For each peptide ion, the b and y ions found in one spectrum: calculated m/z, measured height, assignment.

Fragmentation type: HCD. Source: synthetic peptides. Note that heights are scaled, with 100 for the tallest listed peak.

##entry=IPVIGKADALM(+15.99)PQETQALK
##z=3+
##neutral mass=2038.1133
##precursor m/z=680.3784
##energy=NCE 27
147.113 / 12 y1, 211.144 / 16 b2, 260.197 / 2 y2, 310.213 / 12 b3, 423.297 / 4 b4,
433.261 / 4 b9++, 457.751 / 45 y8++, 489.803 / 4 b10++, 531.268 / 9 y9++, 560.340 / 4 y5,
563.320 / 12 b11++, 680.842 / 100 y12++, 689.383 / 8 y6, 808.919 / 14 y15++, 817.441 / 8 y7,
865.461 / 23 y16++, 914.494 / 74 y8, 914.995 / 24 y17++, 963.522 / 13 y18++, 978.598 / 6 b10,
1061.530 / 7 y9, 1125.634 / 7 b11

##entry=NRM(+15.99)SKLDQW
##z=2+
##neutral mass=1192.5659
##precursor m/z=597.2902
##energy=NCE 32
205.097 / 40 y1, 271.151 / 25 b2, 317.160 / 4 b5++, 333.156 / 43 y2, 373.703 / 22 b6++,
418.187 / 18 b3, 431.216 / 74 b7++, 448.183 / 16 y3, 495.245 / 52 b8++, 505.219 / 37 b4,
540.269 / 4 y8++, 561.267 / 6 y4, 633.314 / 47 b5, 689.362 / 12 y5, 746.398 / 65 b6,
776.394 / 10 y6, 861.425 / 100 b7, 923.429 / 6 y7, 989.483 / 17 b8

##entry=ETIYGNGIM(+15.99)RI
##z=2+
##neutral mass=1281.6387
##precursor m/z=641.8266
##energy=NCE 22
132.102 / 2 y1, 231.098 / 15 b2, 288.203 / 13 y2, 344.182 / 21 b3, 435.238 / 16 y3,
470.239 / 28 y8++, 507.245 / 10 b4, 526.781 / 29 y9++, 548.323 / 5 y4, 576.279 / 4 b10++,
605.344 / 26 y5, 719.387 / 19 y6, 776.408 / 100 y7, 939.472 / 81 y8, 1052.556 / 16 y9

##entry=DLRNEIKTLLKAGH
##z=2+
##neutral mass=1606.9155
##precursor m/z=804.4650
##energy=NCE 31
156.077 / 100 y1, 213.098 / 37 y2, 284.135 / 42 y3, 385.219 / 6 b3, 412.230 / 23 y4,
525.314 / 9 y5, 628.305 / 9 b5, 638.398 / 6 y6, 662.901 / 17 b11++, 690.410 / 6 y12++,
698.420 / 24 b12++, 726.930 / 32 b13++, 741.389 / 14 b6, 746.952 / 75 y13++, 869.484 / 15 b7,
1083.616 / 12 b9, 1196.700 / 19 b10, 1324.795 / 35 b11, 1395.832 / 13 b12, 1452.853 / 14 b13

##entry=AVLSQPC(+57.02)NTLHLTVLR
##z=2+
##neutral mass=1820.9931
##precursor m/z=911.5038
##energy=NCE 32
171.113 / 29 b2, 175.119 / 22 y1, 284.197 / 18 b3, 371.229 / 10 b4, 387.271 / 5 y3,
488.319 / 11 y4, 601.403 / 9 y5, 662.364 / 48 y11++, 718.372 / 8 b13++, 738.462 / 13 y6,
851.546 / 9 y7, 952.594 / 6 y8, 1066.637 / 9 y9, 1323.720 / 100 y11, 1538.811 / 6 y13